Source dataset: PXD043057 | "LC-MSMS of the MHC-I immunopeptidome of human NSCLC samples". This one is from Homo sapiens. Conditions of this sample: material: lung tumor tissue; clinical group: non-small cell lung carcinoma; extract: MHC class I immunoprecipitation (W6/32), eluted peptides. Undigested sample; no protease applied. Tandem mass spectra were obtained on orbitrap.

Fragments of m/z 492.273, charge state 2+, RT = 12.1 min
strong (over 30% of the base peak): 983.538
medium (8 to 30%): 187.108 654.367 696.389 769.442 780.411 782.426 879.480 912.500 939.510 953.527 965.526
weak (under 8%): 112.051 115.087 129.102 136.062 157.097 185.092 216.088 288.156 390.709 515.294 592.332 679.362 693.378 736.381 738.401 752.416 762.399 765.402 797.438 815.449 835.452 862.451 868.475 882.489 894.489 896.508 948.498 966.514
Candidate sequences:
  SPQRARTPA (confidence 99%)
Elemental formula: C40H70N16O13 | Monoisotopic mass: 982.5308 Da | Matched intensity: 65% | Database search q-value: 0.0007
Assignments: y2 = 187.108, y3 = 288.156, y5 = 515.294, y8 = 896.508, b2 = 185.092, b6 = 696.389, b7 = 797.438, b8 = 894.489, y6-NH3 = 654.367, y7-NH3 = 782.426, y8-NH3 = 879.480, b6-NH3 = 679.362, b7-NH3 = 780.411, b7-NH3²⁺ = 390.709, a2 = 157.097, a7 = 769.442, prec = 983.538